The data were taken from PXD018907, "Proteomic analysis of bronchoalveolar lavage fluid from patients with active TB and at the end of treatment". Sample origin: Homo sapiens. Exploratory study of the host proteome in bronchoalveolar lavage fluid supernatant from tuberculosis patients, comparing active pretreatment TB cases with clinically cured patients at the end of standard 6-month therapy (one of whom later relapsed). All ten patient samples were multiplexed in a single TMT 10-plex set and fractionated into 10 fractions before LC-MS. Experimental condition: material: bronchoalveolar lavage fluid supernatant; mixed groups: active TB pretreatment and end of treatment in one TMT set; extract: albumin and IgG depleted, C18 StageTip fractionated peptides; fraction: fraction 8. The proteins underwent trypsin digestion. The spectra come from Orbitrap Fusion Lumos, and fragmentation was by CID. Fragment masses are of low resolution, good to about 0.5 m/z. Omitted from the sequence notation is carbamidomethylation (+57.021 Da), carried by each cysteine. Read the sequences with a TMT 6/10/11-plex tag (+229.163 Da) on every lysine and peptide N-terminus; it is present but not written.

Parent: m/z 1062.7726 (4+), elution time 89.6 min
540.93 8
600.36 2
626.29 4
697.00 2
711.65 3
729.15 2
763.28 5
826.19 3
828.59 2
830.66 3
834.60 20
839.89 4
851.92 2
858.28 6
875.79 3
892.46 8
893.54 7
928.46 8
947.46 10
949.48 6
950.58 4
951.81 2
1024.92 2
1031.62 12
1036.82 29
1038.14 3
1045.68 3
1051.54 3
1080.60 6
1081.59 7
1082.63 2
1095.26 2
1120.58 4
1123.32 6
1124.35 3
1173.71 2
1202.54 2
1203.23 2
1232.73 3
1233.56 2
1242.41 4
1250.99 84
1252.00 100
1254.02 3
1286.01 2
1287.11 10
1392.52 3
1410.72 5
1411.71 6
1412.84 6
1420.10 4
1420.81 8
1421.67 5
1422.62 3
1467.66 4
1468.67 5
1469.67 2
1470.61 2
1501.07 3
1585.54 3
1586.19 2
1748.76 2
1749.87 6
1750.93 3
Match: LEQYEGPGFCGPLAPGTGGPFTTCHAHVPPESFFK, 0.90
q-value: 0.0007
Source protein: IgGFc-binding protein (FCGBP, Q9Y6R7)
Protein's organism: Homo sapiens
Observed mass: 4247.061 Da
Order not fixed by the main ion series: L1-Q3, Y4-E5, P7-G11, P12-A14, P15-G16, T17-V28, P29-K35
Labelled peaks:
- 1080.60: y7
- 540.93: y7^2
- 1173.71: y19^2
- 1250.99: y21^2
- 600.36: b3
- 892.46: b5
- 949.48: b6
- 1467.66: b11
- 1748.76: b14
- 950.58: b6 M+1